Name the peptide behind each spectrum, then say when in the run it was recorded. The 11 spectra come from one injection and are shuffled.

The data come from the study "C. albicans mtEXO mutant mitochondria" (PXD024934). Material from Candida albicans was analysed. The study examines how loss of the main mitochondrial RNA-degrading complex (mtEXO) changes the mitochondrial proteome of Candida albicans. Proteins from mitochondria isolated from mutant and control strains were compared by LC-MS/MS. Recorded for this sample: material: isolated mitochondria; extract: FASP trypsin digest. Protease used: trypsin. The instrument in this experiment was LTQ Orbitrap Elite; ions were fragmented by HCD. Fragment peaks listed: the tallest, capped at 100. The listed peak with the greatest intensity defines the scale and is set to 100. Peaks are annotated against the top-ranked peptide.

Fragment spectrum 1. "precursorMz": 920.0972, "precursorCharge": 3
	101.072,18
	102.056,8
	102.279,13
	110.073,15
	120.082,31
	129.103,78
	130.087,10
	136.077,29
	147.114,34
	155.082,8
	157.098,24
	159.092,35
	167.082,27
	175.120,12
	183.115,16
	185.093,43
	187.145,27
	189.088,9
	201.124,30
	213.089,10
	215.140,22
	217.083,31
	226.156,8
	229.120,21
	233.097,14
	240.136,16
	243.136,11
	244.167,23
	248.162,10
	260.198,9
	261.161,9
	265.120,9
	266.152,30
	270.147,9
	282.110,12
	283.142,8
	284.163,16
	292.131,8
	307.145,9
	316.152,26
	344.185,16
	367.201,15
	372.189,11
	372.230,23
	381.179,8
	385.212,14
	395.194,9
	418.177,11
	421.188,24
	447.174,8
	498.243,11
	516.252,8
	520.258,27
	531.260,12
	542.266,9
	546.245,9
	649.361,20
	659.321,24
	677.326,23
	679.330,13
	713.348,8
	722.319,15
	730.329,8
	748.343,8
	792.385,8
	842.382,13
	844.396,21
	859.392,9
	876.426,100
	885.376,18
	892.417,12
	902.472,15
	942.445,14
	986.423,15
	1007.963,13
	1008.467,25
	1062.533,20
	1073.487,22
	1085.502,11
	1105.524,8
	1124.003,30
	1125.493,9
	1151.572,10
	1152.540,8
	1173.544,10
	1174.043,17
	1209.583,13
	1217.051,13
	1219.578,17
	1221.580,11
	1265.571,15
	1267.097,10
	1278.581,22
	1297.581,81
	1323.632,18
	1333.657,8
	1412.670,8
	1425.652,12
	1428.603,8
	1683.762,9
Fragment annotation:
147.114: y1
307.145: y2
421.188: y4
520.258: y5
722.319: y7
885.376: y8
986.423: y9
1085.502: y10
1297.581: y12
713.348: y13^2
1683.762: y15
842.382: y15^2
942.445: y17^2
1007.963: y18^2
1073.487: y19^2
1124.003: y20^2
1173.544: y21^2
1217.051: y22^2
1265.571: y23^2
229.120: b2
129.103: y1-H2O
130.087: y1-NH3
395.194: b4-H2O
201.124: a2
266.152: int PSV-H2O
284.163: int PSV
316.152: int DVT
385.212: int PSVT
516.252: int PSVTM
102.056: Imm-E
136.077: Imm-Y
1008.467: y18^2 isotope
1174.043: y21^2 isotope
Sequences that fit:
* IDPSVTMMTVEEKPDVTYSDVGGC(cam)K, 99%
RT: 96.2 min

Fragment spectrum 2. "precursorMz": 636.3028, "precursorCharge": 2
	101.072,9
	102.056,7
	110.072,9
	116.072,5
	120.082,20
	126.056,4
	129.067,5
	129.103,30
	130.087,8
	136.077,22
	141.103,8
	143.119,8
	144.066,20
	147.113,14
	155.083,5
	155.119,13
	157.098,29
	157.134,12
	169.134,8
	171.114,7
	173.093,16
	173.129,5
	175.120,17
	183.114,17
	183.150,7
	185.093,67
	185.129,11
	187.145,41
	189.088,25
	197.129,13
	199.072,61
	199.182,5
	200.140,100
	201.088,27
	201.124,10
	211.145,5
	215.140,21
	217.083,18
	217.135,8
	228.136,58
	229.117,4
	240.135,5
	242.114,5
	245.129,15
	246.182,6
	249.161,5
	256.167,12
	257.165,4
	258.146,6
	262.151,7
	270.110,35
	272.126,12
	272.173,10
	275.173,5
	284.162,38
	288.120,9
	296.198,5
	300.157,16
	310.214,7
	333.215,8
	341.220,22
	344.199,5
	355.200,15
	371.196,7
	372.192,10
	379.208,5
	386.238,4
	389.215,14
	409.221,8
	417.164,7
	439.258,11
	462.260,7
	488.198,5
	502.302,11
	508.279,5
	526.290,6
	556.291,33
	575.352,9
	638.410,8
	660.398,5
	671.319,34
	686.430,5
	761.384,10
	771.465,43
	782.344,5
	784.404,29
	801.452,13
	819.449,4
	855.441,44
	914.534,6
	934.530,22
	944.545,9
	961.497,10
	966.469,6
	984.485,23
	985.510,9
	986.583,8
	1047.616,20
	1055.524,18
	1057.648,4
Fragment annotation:
175.120: y1
262.151: y2
409.221: y3
556.291: y4
671.319: y5
784.404: y6
855.441: y7
984.485: y8
1055.524: y9
217.083: b2
288.120: b3
417.164: b4
488.198: b5
245.129: y2-NH3
966.469: y8-H2O
199.072: b2-H2O
270.110: b3-H2O
189.088: a2
272.126: int AEA
300.157: int AID
102.056: Imm-E
120.082: Imm-F
Sequences that fit:
* DTAEAIDFFSR, 99%
RT: 110.8 min

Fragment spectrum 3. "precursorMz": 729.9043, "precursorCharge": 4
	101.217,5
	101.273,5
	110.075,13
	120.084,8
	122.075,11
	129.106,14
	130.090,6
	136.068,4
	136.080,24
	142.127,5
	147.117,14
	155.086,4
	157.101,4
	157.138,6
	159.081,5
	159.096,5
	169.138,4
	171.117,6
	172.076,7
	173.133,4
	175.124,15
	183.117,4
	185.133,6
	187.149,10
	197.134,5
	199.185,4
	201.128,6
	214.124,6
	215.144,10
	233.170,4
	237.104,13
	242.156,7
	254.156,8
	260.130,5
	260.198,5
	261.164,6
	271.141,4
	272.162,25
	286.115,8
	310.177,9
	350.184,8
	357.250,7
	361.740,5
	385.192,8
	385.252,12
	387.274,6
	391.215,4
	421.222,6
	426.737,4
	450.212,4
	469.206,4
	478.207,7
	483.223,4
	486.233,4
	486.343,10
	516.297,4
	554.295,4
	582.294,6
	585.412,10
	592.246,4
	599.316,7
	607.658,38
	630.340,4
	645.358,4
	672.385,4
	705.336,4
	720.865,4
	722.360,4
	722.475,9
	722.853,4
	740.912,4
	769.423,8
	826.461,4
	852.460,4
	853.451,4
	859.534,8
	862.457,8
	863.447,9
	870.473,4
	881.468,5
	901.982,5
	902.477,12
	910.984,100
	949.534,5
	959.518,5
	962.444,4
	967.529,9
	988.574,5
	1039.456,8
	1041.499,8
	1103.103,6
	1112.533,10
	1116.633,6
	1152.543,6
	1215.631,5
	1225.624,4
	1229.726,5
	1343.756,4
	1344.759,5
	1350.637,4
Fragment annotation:
387.274: y3
486.343: y4
585.412: y5
722.475: y6
361.740: y6^2
859.534: y7
988.574: y8
1116.633: y9
1229.726: y10
1343.756: y11
672.385: y11^2
740.912: y12^2
769.423: y13^2
862.457: y15^2
910.984: y16^2
607.658: y16^3
967.529: y17^2
645.358: y17^3
1103.103: y20^2
599.316: b6
870.473: b9
901.982: y16-H2O^2
902.477: y16-NH3^2
483.223: b5-NH3
582.294: b6-NH3
852.460: b9-H2O
853.451: b9-NH3
271.141: int GNV
272.162: int ISA
286.115: int NGN
478.207: int PGEGH
592.246: int PGEGHN
1344.759: y11 isotope
Sequences that fit:
* LTNGNVISALIPGEGHNLQEHHVVLVR, 99%
RT: 100.0 min

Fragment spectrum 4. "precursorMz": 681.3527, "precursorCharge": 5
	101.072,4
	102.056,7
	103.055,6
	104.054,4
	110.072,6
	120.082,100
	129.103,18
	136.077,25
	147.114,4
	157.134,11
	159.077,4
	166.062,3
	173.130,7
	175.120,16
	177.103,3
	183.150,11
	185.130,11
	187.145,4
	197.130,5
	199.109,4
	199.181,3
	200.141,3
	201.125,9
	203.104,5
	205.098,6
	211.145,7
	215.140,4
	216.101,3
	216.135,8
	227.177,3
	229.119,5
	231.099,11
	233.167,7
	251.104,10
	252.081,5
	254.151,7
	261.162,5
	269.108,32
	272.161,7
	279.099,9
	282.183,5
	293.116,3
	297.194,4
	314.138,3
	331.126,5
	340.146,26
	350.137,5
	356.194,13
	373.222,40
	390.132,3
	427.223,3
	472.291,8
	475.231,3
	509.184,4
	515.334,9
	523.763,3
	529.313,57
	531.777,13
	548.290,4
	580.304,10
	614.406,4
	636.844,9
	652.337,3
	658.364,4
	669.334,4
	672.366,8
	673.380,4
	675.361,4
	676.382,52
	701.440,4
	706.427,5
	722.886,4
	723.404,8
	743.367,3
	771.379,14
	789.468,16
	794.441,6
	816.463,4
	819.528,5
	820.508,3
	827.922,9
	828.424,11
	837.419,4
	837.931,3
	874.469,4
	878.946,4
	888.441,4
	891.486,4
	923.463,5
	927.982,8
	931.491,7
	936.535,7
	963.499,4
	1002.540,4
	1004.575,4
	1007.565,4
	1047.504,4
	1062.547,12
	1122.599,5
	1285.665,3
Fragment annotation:
175.120: y1
373.222: y3
472.291: y4
529.313: y5
676.382: y6
789.468: y7
936.535: y8
1007.565: y9
1122.599: y10
1285.665: y11
269.108: b2
340.146: b3
475.231: b9^2
1062.547: b10
531.777: b10^2
580.304: b11^2
636.844: b12^2
672.366: b13^2
722.886: b14^2
837.419: b16^2
356.194: y3-NH3
658.364: y6-H2O
828.424: b16-H2O^2
878.946: b17-H2O^2
157.134: int IA-CO
177.103: int FG-CO
183.150: int IP-CO
185.130: int IA
187.145: int TL-CO
197.130: int VP
199.109: int PT
200.141: int AK
201.125: int DI-CO
203.104: int TE-CO
205.098: int FG
211.145: int IP
215.140: int TL
216.101: int TN
229.119: int DI
231.099: int TE
233.167: int FL-CO
251.104: int YD-CO
254.151: int GVP
261.162: int FL
279.099: int YD
282.183: int PIA
293.116: int EY
297.194: int PAK
314.138: int PTD
331.126: int TND
350.137: int YDA
427.223: int PTDI
102.056: Imm-E
104.054: Imm-M
110.072: Imm-H
120.082: Imm-F
136.077: Imm-Y
Sequences that fit:
* MHAPAKPTDIPIATNDTLTEYDAFLFGVPTR, 99%
RT: 143.1 min

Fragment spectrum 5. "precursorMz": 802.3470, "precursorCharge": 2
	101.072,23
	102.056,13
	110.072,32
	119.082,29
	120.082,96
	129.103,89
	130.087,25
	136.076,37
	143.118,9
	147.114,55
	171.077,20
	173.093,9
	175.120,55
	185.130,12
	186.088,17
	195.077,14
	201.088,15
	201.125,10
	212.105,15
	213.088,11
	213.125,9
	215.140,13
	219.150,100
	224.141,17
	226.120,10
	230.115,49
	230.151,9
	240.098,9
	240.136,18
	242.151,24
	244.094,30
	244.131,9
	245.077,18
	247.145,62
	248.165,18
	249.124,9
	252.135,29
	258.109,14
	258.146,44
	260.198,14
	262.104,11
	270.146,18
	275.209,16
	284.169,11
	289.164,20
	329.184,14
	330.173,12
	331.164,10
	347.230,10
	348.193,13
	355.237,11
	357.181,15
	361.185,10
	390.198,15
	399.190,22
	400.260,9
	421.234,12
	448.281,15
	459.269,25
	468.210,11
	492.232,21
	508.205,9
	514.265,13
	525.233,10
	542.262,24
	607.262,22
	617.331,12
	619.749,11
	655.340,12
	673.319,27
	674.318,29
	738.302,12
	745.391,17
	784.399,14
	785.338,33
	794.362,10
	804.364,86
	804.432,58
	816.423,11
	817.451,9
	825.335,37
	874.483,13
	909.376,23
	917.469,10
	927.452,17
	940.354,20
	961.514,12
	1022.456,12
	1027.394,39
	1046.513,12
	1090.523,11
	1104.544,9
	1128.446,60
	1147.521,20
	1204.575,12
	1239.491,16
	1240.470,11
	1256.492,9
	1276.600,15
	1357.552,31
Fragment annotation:
147.114: y1
248.165: y2
492.232: y4
607.262: y5
738.302: y6
825.335: y7
940.354: y8
1027.394: y9
1128.446: y10
1256.492: y11
1357.552: y12
247.145: b2
348.193: b3
129.103: y1-H2O
130.087: y1-NH3
230.151: y2-H2O
619.749: y11-H2O^2
219.150: a2
331.164: int TQT
101.072: Imm-Q
102.056: Imm-E
120.082: Imm-F
Sequences that fit:
* VFTQTSDSMDDETK, 99%
RT: 43.6 min

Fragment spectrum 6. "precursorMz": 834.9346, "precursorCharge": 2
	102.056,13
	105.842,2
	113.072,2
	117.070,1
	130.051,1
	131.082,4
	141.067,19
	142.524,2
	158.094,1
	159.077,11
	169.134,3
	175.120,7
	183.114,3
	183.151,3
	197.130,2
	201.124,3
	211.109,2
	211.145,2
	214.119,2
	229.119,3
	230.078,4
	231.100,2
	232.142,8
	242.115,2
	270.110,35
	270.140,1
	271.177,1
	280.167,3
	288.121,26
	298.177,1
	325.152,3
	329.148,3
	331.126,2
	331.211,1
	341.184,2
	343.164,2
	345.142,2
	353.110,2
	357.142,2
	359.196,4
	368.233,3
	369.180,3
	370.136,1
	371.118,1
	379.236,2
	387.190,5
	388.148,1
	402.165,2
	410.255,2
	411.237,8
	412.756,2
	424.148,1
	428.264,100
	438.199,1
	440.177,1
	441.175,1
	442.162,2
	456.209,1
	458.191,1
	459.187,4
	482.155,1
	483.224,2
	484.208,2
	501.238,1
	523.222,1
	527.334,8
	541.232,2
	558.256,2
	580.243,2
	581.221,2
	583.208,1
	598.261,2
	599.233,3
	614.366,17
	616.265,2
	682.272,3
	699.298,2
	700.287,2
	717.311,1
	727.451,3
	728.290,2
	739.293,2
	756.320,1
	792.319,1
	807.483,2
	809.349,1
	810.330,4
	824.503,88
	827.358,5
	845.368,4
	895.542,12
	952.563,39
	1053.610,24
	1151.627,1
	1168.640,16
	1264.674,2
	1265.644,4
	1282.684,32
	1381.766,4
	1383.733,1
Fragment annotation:
175.120: y1
232.142: y2
331.211: y3
428.264: y4
527.334: y5
614.366: y6
727.451: y7
824.503: y8
412.756: y8^2
895.542: y9
952.563: y10
1053.610: y11
1168.640: y12
1282.684: y13
159.077: b2
288.121: b3
387.190: b4
501.238: b5
616.265: b6
717.311: b7
845.368: b9
158.094: y1-NH3
410.255: y4-H2O
411.237: y4-NH3
807.483: y8-NH3
1264.674: y13-H2O
141.067: b2-H2O
270.110: b3-H2O
369.180: b4-H2O
483.224: b5-H2O
484.208: b5-NH3
599.233: b6-NH3
699.298: b7-H2O
700.287: b7-NH3
756.320: b8-H2O
827.358: b9-H2O
131.082: a2
359.196: a4
169.134: int VP-CO
183.114: int IS-H2O
183.151: int PI-CO
197.130: int VP
201.124: int IS
211.109: int EV-H2O
211.145: int PI
214.119: int VN
229.119: int EV
230.078: int ND
231.100: int TE
280.167: int PIS-H2O
298.177: int PIS
325.152: int EVN-H2O
329.148: int VND
331.126: int NDT
343.164: int EVN
345.142: int DTGA
388.148: int NDTG
458.191: int EVND
102.056: Imm-E
Sequences that fit:
* GTEVNDTGAPISVPVGR, 99%
RT: 70.6 min

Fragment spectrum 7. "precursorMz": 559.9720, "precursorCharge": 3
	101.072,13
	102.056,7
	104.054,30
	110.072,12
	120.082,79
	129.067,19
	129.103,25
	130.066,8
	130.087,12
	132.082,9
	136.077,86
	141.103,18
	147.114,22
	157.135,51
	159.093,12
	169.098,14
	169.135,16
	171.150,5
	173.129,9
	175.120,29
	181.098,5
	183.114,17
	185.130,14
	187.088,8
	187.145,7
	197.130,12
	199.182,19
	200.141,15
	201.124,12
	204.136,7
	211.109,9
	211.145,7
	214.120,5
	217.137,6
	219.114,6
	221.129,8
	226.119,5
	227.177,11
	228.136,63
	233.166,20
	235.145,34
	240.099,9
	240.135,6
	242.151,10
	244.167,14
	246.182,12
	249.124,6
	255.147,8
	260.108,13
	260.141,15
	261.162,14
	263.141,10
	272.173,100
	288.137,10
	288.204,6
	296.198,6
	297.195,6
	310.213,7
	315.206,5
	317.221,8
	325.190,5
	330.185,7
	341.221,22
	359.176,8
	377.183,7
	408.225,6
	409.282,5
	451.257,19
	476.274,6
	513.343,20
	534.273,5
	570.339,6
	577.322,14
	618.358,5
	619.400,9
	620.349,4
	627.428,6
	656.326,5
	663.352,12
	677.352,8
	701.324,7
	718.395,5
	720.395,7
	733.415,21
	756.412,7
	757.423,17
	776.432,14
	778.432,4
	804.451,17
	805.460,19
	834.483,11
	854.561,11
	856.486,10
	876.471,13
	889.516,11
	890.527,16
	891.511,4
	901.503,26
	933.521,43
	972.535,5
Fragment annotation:
147.114: y1
246.182: y2
476.274: y4
577.322: y5
733.415: y7
804.451: y8
901.503: y9
451.257: y9^2
972.535: y10
129.067: b2
260.108: b3
359.176: b4
129.103: y1-H2O
130.087: y1-NH3
330.185: y6-NH3^2
101.072: a2
226.119: int PAG
228.136: int AGV
240.135: int APA
288.137: int GMV
325.190: int PAGV
102.056: Imm-E
104.054: Imm-M
120.082: Imm-F
Sequences that fit:
* AGMVVTFAPAGVTTEVK, 99%
Likely also present: AIGAGEFALLR/2 at m/z 559.33, with y1 175.120, b2 185.130, b3 242.151, y2 288.204, y5 619.400, y7 805.460, y9 933.521
RT: 104.1 min

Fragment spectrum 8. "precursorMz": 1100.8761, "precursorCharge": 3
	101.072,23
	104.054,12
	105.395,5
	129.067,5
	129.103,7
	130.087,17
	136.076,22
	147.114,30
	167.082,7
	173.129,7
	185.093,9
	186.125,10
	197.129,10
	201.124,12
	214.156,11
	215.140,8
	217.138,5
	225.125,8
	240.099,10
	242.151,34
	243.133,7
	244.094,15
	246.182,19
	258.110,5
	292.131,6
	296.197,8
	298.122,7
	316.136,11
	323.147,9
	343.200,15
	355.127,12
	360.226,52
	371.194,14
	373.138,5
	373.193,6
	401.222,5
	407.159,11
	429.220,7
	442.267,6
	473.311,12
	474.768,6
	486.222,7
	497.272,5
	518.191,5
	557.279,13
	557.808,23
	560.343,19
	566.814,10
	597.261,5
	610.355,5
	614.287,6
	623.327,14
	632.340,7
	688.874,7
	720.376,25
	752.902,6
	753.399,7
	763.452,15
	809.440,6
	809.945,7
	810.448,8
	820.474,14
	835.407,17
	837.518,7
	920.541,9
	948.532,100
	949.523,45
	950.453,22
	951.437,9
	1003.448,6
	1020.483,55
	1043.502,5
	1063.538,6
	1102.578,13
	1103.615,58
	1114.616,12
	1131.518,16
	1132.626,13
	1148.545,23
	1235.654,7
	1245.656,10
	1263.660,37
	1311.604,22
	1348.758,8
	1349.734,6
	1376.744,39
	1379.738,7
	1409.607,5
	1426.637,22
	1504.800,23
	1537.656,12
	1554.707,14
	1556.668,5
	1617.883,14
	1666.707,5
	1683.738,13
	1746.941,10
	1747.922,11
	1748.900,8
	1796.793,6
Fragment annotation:
147.114: y1
246.182: y2
360.226: y3
473.311: y4
560.343: y5
720.376: y6
835.407: y7
1020.483: y9
1148.545: y10
1311.604: y11
1426.637: y12
1554.707: y13
1683.738: y14
201.124: b2
442.267: b4
763.452: b7
820.474: b8
948.532: b9
474.768: b9^2
1132.626: b11
566.814: b11^2
1263.660: b12
632.340: b12^2
1376.744: b13
688.874: b13^2
1504.800: b14
752.902: b14^2
1617.883: b15
809.440: b15^2
1746.941: b16
129.103: y1-H2O
130.087: y1-NH3
343.200: y3-NH3
1003.448: y9-NH3
1131.518: y10-NH3
1409.607: y12-NH3
1537.656: y13-NH3
1666.707: y14-NH3
296.197: b3-H2O
1114.616: b11-H2O
557.808: b11-H2O^2
1245.656: b12-H2O
623.327: b12-H2O^2
173.129: a2
920.541: a9
1348.758: a13
167.082: int PS-H2O
185.093: int PS
197.129: int TL-H2O
214.156: int LQ-CO
215.140: int TL
240.099: int EQ-H2O
242.151: int LQ
244.094: int QD
258.110: int EQ
292.131: int YQ
298.122: int PSM-H2O
316.136: int PSM
323.147: int HGQ
355.127: int EQD-H2O
371.194: int QLE
373.138: int EQD
373.193: int MIQ
407.159: int QDY
429.220: int PSMI
486.222: int LEQD
557.279: int PSMIQ
101.072: Imm-Q
104.054: Imm-M
136.076: Imm-Y
753.399: b14^2 isotope
809.945: b15^2 isotope
810.448: b15^2 2nd isotope
Sequences that fit:
* VTLQLAHGQPSMIQLEQDYQANDC(cam)SINVK, 99%
RT: 112.2 min

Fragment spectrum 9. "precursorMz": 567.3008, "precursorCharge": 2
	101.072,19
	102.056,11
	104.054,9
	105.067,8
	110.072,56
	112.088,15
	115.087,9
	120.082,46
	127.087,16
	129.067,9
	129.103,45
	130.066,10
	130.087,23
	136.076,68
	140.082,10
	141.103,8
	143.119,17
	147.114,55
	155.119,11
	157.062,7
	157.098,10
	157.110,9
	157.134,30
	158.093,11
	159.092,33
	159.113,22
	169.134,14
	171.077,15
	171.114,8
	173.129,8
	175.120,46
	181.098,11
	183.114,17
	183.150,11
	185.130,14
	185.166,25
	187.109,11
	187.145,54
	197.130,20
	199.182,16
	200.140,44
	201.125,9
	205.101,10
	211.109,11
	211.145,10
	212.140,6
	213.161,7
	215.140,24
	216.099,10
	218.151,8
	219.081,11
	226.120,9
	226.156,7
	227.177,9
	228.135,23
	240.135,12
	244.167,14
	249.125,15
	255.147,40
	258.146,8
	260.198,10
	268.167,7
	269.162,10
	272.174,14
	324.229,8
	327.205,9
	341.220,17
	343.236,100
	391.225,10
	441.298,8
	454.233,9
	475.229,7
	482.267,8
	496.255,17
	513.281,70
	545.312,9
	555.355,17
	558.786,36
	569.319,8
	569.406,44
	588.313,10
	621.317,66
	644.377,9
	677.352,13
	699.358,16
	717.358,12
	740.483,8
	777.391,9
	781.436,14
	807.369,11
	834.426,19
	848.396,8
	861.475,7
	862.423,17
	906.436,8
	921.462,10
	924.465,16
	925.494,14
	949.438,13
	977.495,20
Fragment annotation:
175.120: y1
272.174: y2
621.317: y4
977.495: y8
513.281: b5
699.358: b6
862.423: b7
157.110: y1-H2O
158.093: y1-NH3
255.147: y2-NH3
496.255: b5-NH3
834.426: a7
558.786: prec-NH3^2
112.088: Imm-R-NH3
136.076: Imm-Y
159.092: Imm-W
Sequences that fit:
* RGALDWYPR, 99%
RT: 66.3 min

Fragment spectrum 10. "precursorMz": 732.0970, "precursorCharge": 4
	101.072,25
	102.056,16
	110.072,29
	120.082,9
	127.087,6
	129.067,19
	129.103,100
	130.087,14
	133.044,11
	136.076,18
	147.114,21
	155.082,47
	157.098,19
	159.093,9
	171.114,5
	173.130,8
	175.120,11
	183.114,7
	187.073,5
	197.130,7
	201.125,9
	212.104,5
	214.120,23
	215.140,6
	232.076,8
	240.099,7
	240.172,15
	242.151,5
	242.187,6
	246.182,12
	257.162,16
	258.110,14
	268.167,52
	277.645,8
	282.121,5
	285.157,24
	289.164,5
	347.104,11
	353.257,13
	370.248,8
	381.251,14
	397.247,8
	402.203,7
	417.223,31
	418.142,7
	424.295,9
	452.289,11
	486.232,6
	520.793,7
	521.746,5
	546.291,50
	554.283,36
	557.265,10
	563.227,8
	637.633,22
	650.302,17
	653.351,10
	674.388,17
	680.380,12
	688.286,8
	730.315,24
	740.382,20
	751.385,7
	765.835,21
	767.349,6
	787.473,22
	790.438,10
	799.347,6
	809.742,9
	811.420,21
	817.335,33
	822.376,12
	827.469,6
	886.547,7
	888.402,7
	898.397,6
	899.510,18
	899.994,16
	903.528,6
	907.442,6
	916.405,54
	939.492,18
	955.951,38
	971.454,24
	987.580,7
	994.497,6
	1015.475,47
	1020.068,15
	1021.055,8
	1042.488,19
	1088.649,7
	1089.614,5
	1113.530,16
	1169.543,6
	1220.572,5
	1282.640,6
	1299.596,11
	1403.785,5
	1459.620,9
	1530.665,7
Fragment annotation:
175.120: y1
289.164: y2
417.223: y4
554.283: y5
277.645: y5^2
653.351: y6
740.382: y7
811.420: y8
971.454: y9
486.232: y9^2
1042.488: y10
521.746: y10^2
1113.530: y11
557.265: y11^2
1299.596: y13
650.302: y13^2
1459.620: y14
730.315: y14^2
1530.665: y15
765.835: y15^2
822.376: y16^2
907.442: y18^2
955.951: y19^2
637.633: y19^3
402.203: b4
688.286: b7
817.335: b8
916.405: b9
1015.475: b10
1169.543: b12
1282.640: b13
898.397: b9-H2O
240.099: int GEA-H2O
258.110: int GEA
268.167: int PGL
347.104: int C(cam)GE
381.251: int PGLL
418.142: int AC(cam)GE
452.289: int PGLLA
102.056: Imm-E
110.072: Imm-H
133.044: Imm-C(cam)
Sequences that fit:
* KSADGNDEVVPGLLAC(cam)GEAAC(cam)ASVHGANR, 99%
Likely also present: GVGAIGSHIDSLTTVLKPNSTK/3 at m/z 732.41, with y1 147.114, b2 157.098, b3 214.120, b4 285.157, y5 546.291, y6 674.388, y7 787.473, b11 994.497, y13 1403.785
RT: 92.9 min

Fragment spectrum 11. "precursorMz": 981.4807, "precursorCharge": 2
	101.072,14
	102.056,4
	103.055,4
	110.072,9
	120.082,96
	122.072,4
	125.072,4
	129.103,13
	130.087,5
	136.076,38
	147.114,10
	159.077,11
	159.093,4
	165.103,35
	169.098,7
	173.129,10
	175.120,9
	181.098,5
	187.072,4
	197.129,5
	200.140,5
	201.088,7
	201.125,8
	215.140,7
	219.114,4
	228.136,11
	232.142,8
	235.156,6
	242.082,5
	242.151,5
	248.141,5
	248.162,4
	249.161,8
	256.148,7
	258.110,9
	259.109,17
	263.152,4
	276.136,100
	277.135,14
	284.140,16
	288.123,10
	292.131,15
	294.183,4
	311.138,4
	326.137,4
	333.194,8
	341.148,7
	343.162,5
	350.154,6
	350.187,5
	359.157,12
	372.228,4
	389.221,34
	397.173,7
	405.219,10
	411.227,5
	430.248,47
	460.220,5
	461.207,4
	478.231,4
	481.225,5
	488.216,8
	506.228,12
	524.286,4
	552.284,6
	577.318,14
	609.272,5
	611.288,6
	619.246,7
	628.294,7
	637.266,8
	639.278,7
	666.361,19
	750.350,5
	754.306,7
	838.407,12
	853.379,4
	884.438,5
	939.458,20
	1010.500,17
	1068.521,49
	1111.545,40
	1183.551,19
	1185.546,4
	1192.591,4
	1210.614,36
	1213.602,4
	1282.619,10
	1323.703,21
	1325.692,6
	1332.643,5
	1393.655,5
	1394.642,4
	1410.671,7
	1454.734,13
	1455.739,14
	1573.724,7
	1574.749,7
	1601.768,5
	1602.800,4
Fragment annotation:
147.114: y1
333.194: y2
430.248: y3
577.318: y4
884.438: y7
1068.521: y9
1183.551: y10
1282.619: y11
1410.671: y12
1573.724: y13
276.136: b2
389.221: b3
552.284: b4
129.103: y1-H2O
130.087: y1-NH3
1393.655: y12-NH3
259.109: b2-NH3
248.141: a2
524.286: a4
200.140: int QV-CO
228.136: int QV
242.151: int QL
256.148: int PW-CO
284.140: int PW
292.131: int YQ
311.138: int YF
343.162: int QVD
639.278: int PSGSYF
101.072: Imm-Q
120.082: Imm-F
136.076: Imm-Y
159.093: Imm-W
Sequences that fit:
* FQLYQVDPSGSYFPWK, 99%
Likely also present: TGEAFMIVTATGDSTFVGR/2 at m/z 980.48, with b2 159.077, y1 175.120, y2 232.142, b3 288.123, b4 359.157, b5 506.228, b6 637.266, y6 666.361, b7 750.350, y8 838.407, y9 939.458, y10 1010.500, y11 1111.545, y12 1210.614, y13 1323.703, y14 1454.734
RT: 141.9 min